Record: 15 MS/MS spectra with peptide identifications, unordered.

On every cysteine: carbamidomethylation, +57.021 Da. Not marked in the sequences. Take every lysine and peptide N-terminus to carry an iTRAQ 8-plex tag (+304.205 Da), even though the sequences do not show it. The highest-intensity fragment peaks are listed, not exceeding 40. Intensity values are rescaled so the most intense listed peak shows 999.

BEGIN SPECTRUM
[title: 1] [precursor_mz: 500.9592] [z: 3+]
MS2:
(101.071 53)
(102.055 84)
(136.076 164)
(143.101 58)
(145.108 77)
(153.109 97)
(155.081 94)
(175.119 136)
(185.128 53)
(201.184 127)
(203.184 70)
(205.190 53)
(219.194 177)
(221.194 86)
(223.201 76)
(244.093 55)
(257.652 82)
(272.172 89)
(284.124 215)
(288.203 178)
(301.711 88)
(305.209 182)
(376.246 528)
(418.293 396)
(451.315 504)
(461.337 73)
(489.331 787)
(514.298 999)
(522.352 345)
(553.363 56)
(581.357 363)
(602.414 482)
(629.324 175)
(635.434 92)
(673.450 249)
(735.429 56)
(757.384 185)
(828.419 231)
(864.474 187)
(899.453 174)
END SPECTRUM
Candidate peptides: {"AILAAQDPEIR": "99%"}
Cleavages seen: 9 of 10 | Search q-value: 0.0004 | Residues whose order the peaks leave open: P8-E9
Fragment ions: 101.071 = Imm-Q, 102.055 = Imm-E, 175.119 = y1, 185.128 = int. LA, 244.093 = int. QD, 257.652 = y4²⁺, 288.203 = y2, 305.209 = whole tag, 376.246 = b1, 461.337 = a2, 489.331 = b2, 514.298 = y4, 602.414 = b3, 629.324 = y5, 673.450 = b4, 757.384 = y6, 828.419 = y7, 899.453 = y8

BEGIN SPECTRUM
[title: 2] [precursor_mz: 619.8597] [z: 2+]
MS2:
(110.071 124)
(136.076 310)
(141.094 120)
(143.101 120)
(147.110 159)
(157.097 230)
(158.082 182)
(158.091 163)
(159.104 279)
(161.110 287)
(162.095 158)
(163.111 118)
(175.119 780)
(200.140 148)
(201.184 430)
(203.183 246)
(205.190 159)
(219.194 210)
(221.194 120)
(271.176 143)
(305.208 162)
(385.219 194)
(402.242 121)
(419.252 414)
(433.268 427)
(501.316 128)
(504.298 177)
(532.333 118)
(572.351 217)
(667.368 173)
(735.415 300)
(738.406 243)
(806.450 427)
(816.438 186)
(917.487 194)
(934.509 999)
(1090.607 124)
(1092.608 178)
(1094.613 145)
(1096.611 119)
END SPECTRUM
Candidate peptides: {"QAYAVNIR": "99%"}
Cleavages seen: 6 of 7 | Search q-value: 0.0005 | Residues whose order the peaks leave open: N6-I7
Fragment ions: 136.076 = Imm-Y, 158.091 = y1-NH3, 175.119 = y1, 271.176 = y2-NH3, 385.219 = y3-NH3, 402.242 = y3, 433.268 = b1, 501.316 = y4, 572.351 = y5, 667.368 = b3, 735.415 = y6, 738.406 = b4, 806.450 = y7

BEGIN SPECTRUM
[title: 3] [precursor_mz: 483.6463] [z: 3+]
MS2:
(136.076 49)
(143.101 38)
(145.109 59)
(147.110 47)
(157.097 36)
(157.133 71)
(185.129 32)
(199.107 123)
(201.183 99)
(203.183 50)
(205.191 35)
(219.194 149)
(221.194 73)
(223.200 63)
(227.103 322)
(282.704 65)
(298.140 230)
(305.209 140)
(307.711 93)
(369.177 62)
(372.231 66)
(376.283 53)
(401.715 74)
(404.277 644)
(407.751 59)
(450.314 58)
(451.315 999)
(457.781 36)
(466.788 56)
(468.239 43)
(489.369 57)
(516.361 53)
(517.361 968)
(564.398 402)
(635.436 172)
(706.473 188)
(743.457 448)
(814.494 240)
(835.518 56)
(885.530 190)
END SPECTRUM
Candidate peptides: {"VLPEAALK": "99%"}
Cleavages seen: 7 of 7 | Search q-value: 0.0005 | Residues whose order the peaks leave open: none
Fragment ions: 157.133 = int. AL-CO, 185.129 = int. AL, 199.107 = int. PE-CO, 227.103 = int. PE, 282.704 = y2²⁺, 298.140 = int. PEA, 305.209 = whole tag, 369.177 = int. PEAA, 376.283 = a1, 404.277 = b1, 451.315 = y1, 457.781 = y6-H2O²⁺, 466.788 = y6²⁺, 489.369 = a2, 517.361 = b2, 564.398 = y2, 635.436 = y3, 706.473 = y4, 743.457 = b4, 814.494 = b5, 835.518 = y5, 885.530 = b6

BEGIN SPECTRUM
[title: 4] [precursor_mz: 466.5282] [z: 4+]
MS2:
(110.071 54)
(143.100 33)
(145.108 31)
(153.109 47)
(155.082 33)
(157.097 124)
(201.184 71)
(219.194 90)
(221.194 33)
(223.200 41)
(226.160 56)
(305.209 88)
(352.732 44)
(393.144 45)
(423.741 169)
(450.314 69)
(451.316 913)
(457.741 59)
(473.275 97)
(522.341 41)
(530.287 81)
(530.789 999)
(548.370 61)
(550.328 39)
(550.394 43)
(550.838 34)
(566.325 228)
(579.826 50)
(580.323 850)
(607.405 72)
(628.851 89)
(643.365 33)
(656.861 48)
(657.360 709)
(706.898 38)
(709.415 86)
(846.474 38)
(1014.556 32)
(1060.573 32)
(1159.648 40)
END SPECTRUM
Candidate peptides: {"YQIHVDVPGVK": "99%"}
Cleavages seen: 8 of 10 | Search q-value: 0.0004 | Residues whose order the peaks leave open: Y1-I3
Fragment ions: 110.071 = Imm-H, 155.082 = int. PG, 157.097 = int. GV, 226.160 = y1²⁺, 305.209 = whole tag, 352.732 = y4²⁺, 423.741 = b4²⁺, 451.316 = y1, 473.275 = b5²⁺, 530.789 = b6²⁺, 550.394 = y2, 580.323 = b7²⁺, 607.405 = y3, 628.851 = b8²⁺, 657.360 = b9²⁺, 706.898 = b10²⁺, 709.415 = b3, 846.474 = b4, 1060.573 = b6, 1159.648 = b7

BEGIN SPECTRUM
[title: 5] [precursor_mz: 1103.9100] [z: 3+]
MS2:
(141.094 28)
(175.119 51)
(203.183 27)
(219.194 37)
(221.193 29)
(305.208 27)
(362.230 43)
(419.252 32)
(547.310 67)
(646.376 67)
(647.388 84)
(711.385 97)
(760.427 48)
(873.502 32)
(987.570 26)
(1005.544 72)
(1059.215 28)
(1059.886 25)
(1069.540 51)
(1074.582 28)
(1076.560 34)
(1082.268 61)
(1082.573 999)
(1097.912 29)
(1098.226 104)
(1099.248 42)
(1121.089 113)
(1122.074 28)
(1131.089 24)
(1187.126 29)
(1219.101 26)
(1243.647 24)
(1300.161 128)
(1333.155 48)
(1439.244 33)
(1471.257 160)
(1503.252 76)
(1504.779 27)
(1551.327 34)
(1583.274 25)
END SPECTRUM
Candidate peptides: {"GGQVNLNSPVQEIVTREDGSVDYLLM(ox)R": "90%"}
Cleavages seen: 11 of 26 | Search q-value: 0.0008 | Residues whose order the peaks leave open: P9-D18, G19-D22, Y23-M26
Fragment ions: 175.119 = y1, 362.230 = b1, 419.252 = b2, 547.310 = b3, 646.376 = b4, 647.388 = y5-CH4SO, 711.385 = y5, 760.427 = b5, 873.502 = b6, 987.570 = b7, 1069.540 = y9, 1074.582 = b8, 1082.573 = precursor-CH4SO³⁺, 1097.912 = precursor-H2O³⁺, 1098.226 = precursor-NH3³⁺, 1121.089 = b18²⁺, 1219.101 = y21²⁺, 1300.161 = b22²⁺

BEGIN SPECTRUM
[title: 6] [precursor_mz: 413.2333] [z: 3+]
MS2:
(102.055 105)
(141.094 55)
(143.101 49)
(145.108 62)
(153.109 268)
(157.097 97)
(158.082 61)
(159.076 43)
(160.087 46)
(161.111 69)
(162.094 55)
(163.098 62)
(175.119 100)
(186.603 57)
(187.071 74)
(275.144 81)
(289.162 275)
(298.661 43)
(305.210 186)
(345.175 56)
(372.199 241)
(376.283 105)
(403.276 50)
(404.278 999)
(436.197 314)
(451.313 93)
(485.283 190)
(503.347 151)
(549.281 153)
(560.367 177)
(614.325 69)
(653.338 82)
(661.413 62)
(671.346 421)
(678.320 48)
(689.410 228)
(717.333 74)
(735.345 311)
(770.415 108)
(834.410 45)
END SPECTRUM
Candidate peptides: {"VVGELM(ox)GGR": "99%"}
Cleavages seen: 7 of 8 | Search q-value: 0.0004 | Residues whose order the peaks leave open: none
Fragment ions: 102.055 = Imm-E, 157.097 = int. VG, 159.076 = int. GE-CO, 175.119 = y1, 187.071 = int. GE, 275.144 = y5²⁺, 289.162 = y3, 305.210 = whole tag, 372.199 = y4-CH4SO, 376.283 = a1, 404.278 = b1, 436.197 = y4, 485.283 = y5-CH4SO, 503.347 = b2, 549.281 = y5, 560.367 = b3, 614.325 = y6-CH4SO, 661.413 = a4, 671.346 = y7-CH4SO, 678.320 = y6, 689.410 = b4, 717.333 = y7-H2O, 735.345 = y7, 770.415 = y8-CH4SO, 834.410 = y8

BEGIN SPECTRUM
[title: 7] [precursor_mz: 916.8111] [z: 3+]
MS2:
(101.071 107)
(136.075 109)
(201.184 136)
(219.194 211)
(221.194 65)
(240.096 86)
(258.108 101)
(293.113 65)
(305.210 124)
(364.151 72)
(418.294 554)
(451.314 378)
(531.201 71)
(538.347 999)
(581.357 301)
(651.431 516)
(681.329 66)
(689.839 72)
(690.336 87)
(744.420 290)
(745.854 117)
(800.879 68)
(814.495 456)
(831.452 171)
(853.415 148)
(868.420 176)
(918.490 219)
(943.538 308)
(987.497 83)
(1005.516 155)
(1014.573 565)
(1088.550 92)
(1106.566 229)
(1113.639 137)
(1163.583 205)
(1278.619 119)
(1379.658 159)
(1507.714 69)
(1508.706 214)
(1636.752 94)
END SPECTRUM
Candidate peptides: {"IYYSSSTGNTEQVAEYISK": "99%"}
Cleavages seen: 16 of 18 | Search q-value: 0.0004 | Residues whose order the peaks leave open: N9-E11
Fragment ions: 101.071 = Imm-Q, 136.075 = Imm-Y, 240.096 = int. EQ-H2O, 258.108 = int. EQ, 293.113 = int. EY, 305.210 = whole tag, 364.151 = int. AEY, 418.294 = b1, 451.314 = y1, 538.347 = y2, 581.357 = b2, 651.431 = y3, 744.420 = b3, 814.495 = y4, 831.452 = b4, 918.490 = b5, 943.538 = y5, 987.497 = b6-H2O, 1005.516 = b6, 1014.573 = y6, 1088.550 = b7-H2O, 1106.566 = b7, 1113.639 = y7, 1163.583 = b8, 1507.714 = b11

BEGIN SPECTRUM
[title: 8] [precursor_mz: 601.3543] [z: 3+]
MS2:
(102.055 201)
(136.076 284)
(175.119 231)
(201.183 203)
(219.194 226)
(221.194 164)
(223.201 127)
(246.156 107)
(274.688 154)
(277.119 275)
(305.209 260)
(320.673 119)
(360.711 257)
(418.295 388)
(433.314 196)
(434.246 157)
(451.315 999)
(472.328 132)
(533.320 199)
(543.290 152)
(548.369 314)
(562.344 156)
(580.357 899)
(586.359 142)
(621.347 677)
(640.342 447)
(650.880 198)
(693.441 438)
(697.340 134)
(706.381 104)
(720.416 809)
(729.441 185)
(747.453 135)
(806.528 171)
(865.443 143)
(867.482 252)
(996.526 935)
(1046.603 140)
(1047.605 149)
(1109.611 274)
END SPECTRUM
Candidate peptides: {"STQVFELLEK": "99%"}
Cleavages seen: 7 of 9 | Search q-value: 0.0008 | Residues whose order the peaks leave open: S1-Q3
Fragment ions: 102.055 = Imm-E, 277.119 = int. FE, 305.209 = whole tag, 451.315 = y1, 562.344 = y2-H2O, 580.357 = y2, 621.347 = b3, 693.441 = y3, 720.416 = b4, 806.528 = y4, 867.482 = b5, 996.526 = b6, 1109.611 = b7

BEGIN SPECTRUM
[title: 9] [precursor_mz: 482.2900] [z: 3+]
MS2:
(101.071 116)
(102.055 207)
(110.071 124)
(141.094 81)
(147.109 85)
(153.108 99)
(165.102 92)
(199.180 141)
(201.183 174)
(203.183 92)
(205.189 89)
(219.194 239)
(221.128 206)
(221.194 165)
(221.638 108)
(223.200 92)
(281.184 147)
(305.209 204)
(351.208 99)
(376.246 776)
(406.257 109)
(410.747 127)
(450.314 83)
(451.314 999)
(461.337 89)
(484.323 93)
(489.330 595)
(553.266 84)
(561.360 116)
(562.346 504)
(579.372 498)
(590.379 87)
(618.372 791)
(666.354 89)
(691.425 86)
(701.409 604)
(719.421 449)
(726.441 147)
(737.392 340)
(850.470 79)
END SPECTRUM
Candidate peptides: {"ALETFQK": "99%"}
Cleavages seen: 6 of 6 | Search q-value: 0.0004 | Residues whose order the peaks leave open: none
Fragment ions: 101.071 = Imm-Q, 102.055 = Imm-E, 305.209 = whole tag, 376.246 = b1, 451.314 = y1, 461.337 = a2, 489.330 = b2, 561.360 = y2-H2O, 562.346 = y2-NH3, 579.372 = y2, 590.379 = a3, 618.372 = b3, 691.425 = a4, 701.409 = b4-H2O, 719.421 = b4, 726.441 = y3

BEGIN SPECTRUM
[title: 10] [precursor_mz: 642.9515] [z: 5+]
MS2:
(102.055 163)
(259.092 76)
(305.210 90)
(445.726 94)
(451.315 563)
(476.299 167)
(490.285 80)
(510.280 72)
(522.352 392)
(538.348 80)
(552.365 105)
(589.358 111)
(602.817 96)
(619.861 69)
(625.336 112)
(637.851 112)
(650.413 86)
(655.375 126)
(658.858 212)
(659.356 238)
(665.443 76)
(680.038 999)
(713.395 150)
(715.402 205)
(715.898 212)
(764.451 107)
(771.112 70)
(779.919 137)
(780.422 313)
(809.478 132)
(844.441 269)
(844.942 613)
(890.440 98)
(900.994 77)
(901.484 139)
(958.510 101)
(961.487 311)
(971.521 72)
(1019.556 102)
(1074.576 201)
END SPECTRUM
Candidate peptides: {"NAVEDGALVPGGGAFEIAASEHLLHK": "90%"}
Cleavages seen: 10 of 25 | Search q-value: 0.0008 | Residues whose order the peaks leave open: N1-A2, E4-G6, P10-I17, A19-E21, H22-H25
Fragment ions: 102.055 = Imm-E, 305.210 = whole tag, 451.315 = y1, 476.299 = y5²⁺, 490.285 = b2, 589.358 = b3, 619.861 = y8²⁺, 655.375 = y9²⁺, 680.038 = y17³⁺, 890.440 = b6, 961.487 = b7, 1019.556 = y17²⁺, 1074.576 = b8

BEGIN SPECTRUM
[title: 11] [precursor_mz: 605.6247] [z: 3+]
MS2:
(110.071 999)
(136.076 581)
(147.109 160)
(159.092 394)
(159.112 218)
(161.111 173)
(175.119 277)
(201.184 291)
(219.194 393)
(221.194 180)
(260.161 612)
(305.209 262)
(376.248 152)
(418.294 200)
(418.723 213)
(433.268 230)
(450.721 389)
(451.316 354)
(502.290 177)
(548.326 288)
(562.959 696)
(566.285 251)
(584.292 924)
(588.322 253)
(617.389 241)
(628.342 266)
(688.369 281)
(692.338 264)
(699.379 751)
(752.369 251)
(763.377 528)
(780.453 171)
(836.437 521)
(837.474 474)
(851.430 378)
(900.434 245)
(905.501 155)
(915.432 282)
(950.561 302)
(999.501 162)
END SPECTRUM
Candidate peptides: {"GM(ox)GWYHAEQM(ox)LR": "99%"}
Cleavages seen: 6 of 11 | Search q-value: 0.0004 | Residues whose order the peaks leave open: G1-G3, E8-L11
Fragment ions: 110.071 = Imm-H, 136.076 = Imm-Y, 159.092 = Imm-W, 175.119 = y1, 418.723 = y7-CH4SO²⁺, 450.721 = y7²⁺, 502.290 = b3-CH4SO, 566.285 = b3, 584.292 = precursor-CH4SO³⁺, 628.342 = y5-CH4SO, 688.369 = b4-CH4SO, 692.338 = y5, 699.379 = y6-CH4SO, 752.369 = b4, 763.377 = y6, 836.437 = y7-CH4SO, 851.430 = b5-CH4SO, 900.434 = y7, 915.432 = b5, 999.501 = y8-CH4SO

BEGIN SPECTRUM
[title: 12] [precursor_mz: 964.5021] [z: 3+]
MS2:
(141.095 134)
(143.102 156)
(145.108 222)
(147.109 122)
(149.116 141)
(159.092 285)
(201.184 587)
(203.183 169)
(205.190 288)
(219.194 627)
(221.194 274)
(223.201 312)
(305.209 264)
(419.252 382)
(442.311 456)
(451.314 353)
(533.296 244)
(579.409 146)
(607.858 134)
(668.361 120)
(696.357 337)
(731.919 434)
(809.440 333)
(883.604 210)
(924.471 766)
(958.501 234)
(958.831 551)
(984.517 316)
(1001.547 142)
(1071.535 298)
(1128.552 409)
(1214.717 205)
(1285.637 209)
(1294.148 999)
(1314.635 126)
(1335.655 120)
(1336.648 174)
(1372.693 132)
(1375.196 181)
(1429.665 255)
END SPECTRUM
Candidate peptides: {"NNYLDFGWDTFSEDKK": "99%"}
Cleavages seen: 12 of 15 | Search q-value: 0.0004 | Residues whose order the peaks leave open: T10-F11, S12-D14
Fragment ions: 159.092 = Imm-W, 305.209 = whole tag, 419.252 = b1, 442.311 = y2²⁺, 451.314 = y1, 533.296 = b2, 607.858 = y5²⁺, 668.361 = a3, 696.357 = b3, 731.919 = y7²⁺, 809.440 = b4, 883.604 = y2, 924.471 = b5, 958.501 = precursor-H2O³⁺, 958.831 = precursor-NH3³⁺, 984.517 = y11²⁺, 1071.535 = b6, 1128.552 = b7, 1214.717 = y5, 1314.635 = b8, 1429.665 = b9

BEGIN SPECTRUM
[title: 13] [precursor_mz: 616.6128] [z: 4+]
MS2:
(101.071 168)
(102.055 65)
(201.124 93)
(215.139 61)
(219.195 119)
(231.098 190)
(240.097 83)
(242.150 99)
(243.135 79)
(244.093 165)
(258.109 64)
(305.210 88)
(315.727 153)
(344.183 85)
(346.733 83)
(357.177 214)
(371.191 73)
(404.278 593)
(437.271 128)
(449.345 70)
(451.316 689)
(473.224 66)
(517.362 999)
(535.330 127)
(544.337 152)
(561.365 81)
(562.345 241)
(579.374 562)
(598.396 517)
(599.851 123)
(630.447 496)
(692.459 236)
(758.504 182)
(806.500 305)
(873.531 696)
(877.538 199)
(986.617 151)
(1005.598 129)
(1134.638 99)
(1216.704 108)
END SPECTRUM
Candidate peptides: {"VILQDITELEQANLQK": "99%"}
Cleavages seen: 14 of 15 | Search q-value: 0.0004 | Residues whose order the peaks leave open: T7-E8
Fragment ions: 101.071 = Imm-Q, 102.055 = Imm-E, 215.139 = int. IT, 231.098 = int. TE, 240.097 = int. EQ-H2O, 242.150 = int. LQ, 243.135 = int. EL, 244.093 = int. QD, 258.109 = int. EQ, 305.210 = whole tag, 344.183 = int. ITE, 346.733 = y3²⁺, 357.177 = int. LQD, 371.191 = int. LEQ, 404.278 = b1, 451.316 = y1, 473.224 = int. TELE, 517.362 = b2, 561.365 = y2-H2O, 562.345 = y2-NH3, 579.374 = y2, 630.447 = b3, 692.459 = y3, 758.504 = b4, 806.500 = y4, 873.531 = b5, 877.538 = y5, 986.617 = b6, 1005.598 = y6, 1134.638 = y7, 1216.704 = b8

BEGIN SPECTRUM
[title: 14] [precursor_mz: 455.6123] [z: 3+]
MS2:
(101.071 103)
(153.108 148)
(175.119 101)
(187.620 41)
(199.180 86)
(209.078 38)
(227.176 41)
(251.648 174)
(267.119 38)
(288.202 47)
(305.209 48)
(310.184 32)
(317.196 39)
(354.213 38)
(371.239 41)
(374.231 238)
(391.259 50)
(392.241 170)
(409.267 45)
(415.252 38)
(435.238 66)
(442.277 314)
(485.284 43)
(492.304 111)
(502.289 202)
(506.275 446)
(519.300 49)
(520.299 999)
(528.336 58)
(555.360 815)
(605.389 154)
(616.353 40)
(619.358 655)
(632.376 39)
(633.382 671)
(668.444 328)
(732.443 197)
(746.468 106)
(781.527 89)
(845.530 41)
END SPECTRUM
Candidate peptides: {"SQLILAM(ox)LR": "99%"}
Cleavages seen: 8 of 8 | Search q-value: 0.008 | Residues whose order the peaks leave open: none
Fragment ions: 101.071 = Imm-Q, 175.119 = y1, 199.180 = int. LI-CO, 227.176 = int. LI, 288.202 = y2, 310.184 = y5²⁺, 371.239 = y3-CH4SO, 392.241 = b1, 435.238 = y3, 442.277 = y4-CH4SO, 492.304 = a2, 502.289 = b2-H2O, 506.275 = y4, 520.299 = b2, 555.360 = y5-CH4SO, 605.389 = a3, 616.353 = b3-NH3, 619.358 = y5, 633.382 = b3, 668.444 = y6-CH4SO, 732.443 = y6, 746.468 = b4, 781.527 = y7-CH4SO, 845.530 = y7

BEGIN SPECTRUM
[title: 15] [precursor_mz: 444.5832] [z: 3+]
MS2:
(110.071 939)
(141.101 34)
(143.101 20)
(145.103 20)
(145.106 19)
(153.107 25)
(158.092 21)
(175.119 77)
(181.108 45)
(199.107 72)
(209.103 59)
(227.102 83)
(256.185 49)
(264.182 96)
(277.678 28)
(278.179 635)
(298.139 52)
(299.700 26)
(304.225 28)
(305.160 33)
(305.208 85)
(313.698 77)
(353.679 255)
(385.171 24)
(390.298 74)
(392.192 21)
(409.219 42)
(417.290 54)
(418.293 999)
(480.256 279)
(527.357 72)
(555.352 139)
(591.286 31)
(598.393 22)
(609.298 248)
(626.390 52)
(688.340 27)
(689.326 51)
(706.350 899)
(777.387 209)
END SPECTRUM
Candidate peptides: {"LHAPEASFR": "99%"}
Cleavages seen: 7 of 8 | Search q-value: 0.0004 | Residues whose order the peaks leave open: S7-F8
Fragment ions: 110.071 = Imm-H, 158.092 = y1-NH3, 175.119 = y1, 181.108 = int. HA-CO, 199.107 = int. PE-CO, 209.103 = int. HA, 227.102 = int. PE, 278.179 = b2²⁺, 298.139 = int. APE, 305.160 = y2-NH3, 313.698 = b3²⁺, 353.679 = y6²⁺, 385.171 = int. PEAS, 390.298 = a1, 392.192 = y3-NH3, 409.219 = y3, 418.293 = b1, 480.256 = y4, 527.357 = a2, 555.352 = b2, 591.286 = y5-H2O, 598.393 = a3, 609.298 = y5, 626.390 = b3, 688.340 = y6-H2O, 689.326 = y6-NH3, 706.350 = y6, 777.387 = y7

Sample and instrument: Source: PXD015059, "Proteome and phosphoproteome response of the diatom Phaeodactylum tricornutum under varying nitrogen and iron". The sample analysed here came from Phaeodactylum tricornutum. Digestion was done with trypsin. Run on LTQ Orbitrap Velos.